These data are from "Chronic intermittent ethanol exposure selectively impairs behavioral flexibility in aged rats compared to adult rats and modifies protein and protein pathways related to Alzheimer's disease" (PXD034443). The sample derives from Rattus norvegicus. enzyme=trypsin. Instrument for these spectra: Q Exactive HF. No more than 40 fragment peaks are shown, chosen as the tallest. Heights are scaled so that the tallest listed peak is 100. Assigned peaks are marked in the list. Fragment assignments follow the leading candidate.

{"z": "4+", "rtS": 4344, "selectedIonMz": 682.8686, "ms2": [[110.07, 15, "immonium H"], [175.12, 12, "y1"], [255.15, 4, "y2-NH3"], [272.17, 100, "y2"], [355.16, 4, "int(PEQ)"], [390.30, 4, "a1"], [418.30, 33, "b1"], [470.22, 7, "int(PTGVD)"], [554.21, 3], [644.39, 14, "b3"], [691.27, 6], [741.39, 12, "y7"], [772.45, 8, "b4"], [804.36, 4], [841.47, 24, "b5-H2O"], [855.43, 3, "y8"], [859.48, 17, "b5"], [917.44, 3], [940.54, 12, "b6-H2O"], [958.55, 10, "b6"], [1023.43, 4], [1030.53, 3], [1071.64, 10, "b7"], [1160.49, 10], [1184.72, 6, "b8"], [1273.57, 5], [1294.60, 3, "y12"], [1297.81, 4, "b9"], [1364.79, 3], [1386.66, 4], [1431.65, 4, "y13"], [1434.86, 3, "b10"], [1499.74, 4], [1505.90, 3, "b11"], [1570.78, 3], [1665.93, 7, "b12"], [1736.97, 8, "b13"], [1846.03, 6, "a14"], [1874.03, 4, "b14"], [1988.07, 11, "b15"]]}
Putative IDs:
1. [TMTpro]-IPEQSVLLLHAC[Carbamidomethyl]AHNPTGVDPR [firm, 99%]
Calculated monoisotopic mass: 2727.4451 Da
Share of listed intensity explained: 87%
Bonds covered: 16 of 21
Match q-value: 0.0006
Source protein: Aspartate aminotransferase, mitochondrial (Got2, P00507)
Residues: 201-222
Measured neutral mass: 2727.445 Da
Stretches of unproven order: P2-E3, P16-D20